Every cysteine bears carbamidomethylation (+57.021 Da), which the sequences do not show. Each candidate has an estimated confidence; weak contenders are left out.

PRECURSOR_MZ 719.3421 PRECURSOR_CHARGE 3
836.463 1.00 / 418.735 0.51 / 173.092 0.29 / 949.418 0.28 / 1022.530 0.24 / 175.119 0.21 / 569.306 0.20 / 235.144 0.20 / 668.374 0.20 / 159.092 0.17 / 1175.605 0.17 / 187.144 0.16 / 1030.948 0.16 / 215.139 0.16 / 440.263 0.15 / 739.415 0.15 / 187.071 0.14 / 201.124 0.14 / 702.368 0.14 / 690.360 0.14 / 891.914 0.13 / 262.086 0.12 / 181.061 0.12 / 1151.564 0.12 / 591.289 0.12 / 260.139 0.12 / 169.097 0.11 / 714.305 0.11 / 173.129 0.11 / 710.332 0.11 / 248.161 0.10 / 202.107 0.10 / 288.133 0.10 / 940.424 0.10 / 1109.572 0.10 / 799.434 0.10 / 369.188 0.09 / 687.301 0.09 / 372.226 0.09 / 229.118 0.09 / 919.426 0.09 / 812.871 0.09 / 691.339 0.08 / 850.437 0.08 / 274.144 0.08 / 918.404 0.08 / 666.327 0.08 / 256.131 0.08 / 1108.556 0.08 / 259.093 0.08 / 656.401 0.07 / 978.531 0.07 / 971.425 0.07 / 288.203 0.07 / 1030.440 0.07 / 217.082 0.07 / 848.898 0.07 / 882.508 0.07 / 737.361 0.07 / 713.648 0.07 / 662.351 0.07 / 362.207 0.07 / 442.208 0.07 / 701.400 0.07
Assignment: TATWSLSEEEGEPAVEGHVK
Probability: 0.99
Elemental formula: C93H142N24O35
Calculated mass: 2155.0069 Da
Error: -1.1 ppm
Share of listed intensity explained: 39%
Species: Ectocarpus siliculosus
Observed mass: 2155.004 Da
Peaks accounted for:
836.463 1.00 y8 / 418.735 0.51 y8^2 / 173.092 0.29 b2 / 949.418 0.28 unknown / 1022.530 0.24 y10 / 175.119 0.21 unknown / 569.306 0.20 y5 / 235.144 0.20 unknown / 668.374 0.20 y6 / 159.092 0.17 immonium W / 1175.605 0.17 unknown / 187.144 0.16 unknown / 1030.948 0.16 unknown / 215.139 0.16 unknown / 440.263 0.15 y4 / 739.415 0.15 y7 / 187.071 0.14 unknown / 201.124 0.14 unknown / 702.368 0.14 unknown / 690.360 0.14 unknown / 891.914 0.13 unknown / 262.086 0.12 unknown / 181.061 0.12 unknown / 1151.564 0.12 y11 / 591.289 0.12 internal PAVEGH / 260.139 0.12 unknown / 169.097 0.11 unknown / 714.305 0.11 unknown / 173.129 0.11 unknown / 710.332 0.11 unknown / 248.161 0.10 unknown / 202.107 0.10 unknown / 288.133 0.10 unknown / 940.424 0.10 unknown / 1109.572 0.10 unknown / 799.434 0.10 unknown / 369.188 0.09 unknown / 687.301 0.09 unknown / 372.226 0.09 unknown / 229.118 0.09 unknown / 919.426 0.09 unknown / 812.871 0.09 unknown / 691.339 0.08 unknown / 850.437 0.08 unknown / 274.144 0.08 b3 / 918.404 0.08 unknown / 666.327 0.08 unknown / 256.131 0.08 b3-18 / 1108.556 0.08 unknown / 259.093 0.08 unknown / 656.401 0.07 unknown / 978.531 0.07 unknown / 971.425 0.07 unknown / 288.203 0.07 unknown / 1030.440 0.07 unknown / 217.082 0.07 unknown / 848.898 0.07 y16^2 / 882.508 0.07 unknown / 737.361 0.07 unknown / 713.648 0.07 unknown / 662.351 0.07 unknown / 362.207 0.07 unknown / 442.208 0.07 b4-18 / 701.400 0.07 unknown

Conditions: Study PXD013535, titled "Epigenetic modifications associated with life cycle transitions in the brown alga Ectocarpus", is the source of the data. Material from Ectocarpus siliculosus was analysed. Conditions of this sample: strain: Ec32; material: histones from isolated nuclei; extract: acid-extracted histones, SDS-PAGE gel band, protease digest. enzyme=trypsin. Fragmentation was carried out by HCD, with Q Exactive HF-X as the instrument.